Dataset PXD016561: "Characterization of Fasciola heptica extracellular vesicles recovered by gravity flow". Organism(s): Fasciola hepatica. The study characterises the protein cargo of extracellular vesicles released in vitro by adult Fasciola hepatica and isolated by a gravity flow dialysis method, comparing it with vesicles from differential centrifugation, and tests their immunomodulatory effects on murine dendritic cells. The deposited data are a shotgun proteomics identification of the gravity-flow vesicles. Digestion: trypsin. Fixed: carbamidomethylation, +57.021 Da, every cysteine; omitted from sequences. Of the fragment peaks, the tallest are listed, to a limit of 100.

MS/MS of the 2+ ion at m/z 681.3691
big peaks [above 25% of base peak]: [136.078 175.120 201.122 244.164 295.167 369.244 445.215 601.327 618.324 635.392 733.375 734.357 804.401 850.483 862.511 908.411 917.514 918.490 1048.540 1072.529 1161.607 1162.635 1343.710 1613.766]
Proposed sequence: TVLMLADQMLAR
Confidence: fairly confident
Mods: none
Error: +2.2 ppm
Matched intensity: 36%
Bonds covered: 5 of 11
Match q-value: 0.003
Species: Fasciola hepatica
Order taken from the database: T1-V2, M4-L5, D7-A11
Annotated peaks: y1 (175.120), y6 (733.375), y7 (804.401), y9 (1048.540), y10 (1161.607), b2 (201.122)